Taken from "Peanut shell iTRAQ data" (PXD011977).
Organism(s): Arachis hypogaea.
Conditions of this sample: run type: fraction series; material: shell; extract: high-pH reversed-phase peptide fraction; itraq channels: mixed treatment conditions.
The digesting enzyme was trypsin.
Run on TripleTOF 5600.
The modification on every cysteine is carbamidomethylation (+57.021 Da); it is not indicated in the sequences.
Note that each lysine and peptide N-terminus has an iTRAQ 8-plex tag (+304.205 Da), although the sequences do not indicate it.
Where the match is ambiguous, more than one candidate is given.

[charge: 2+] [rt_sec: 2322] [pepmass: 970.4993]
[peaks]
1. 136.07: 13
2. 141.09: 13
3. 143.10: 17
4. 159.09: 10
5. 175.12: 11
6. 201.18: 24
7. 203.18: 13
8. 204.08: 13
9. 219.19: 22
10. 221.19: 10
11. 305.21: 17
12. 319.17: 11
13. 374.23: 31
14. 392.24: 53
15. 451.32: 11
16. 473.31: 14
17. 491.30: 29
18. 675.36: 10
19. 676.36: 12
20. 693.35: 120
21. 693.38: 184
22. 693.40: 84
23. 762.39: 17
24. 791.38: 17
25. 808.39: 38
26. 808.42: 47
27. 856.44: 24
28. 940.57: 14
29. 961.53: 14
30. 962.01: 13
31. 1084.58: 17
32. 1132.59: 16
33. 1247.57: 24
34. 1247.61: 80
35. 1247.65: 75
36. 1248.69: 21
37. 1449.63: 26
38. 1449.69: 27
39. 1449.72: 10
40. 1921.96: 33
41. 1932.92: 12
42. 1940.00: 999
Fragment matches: 136.07 -> imm(Y), 175.12 -> y1, 319.17 -> y3, 392.24 -> b1, 473.31 -> b2-H2O, 675.36 -> b4-H2O, 693.38 -> b4, 791.38 -> y7-NH3, 808.39 -> y7, 856.44 -> b5, 1132.59 -> b7, 1247.61 -> y10, 1449.69 -> y12
Shortlist:
  SVSDYLYNN(deam)FLSGR [85%]
  SVSDYLYN(deam)NFLSGR [5%]
Same sequence; the site is what is uncertain.
Chemical formula: C80[13C]7H130N21[15N]O28
Monoisotopic mass: 1938.9630 Da
Precursor mass error: +10.8 ppm
Share of listed intensity explained: 22%
Backbone bonds with an ion: 7 of 13
Species: Arachis hypogaea
Measured neutral mass: 1938.984 Da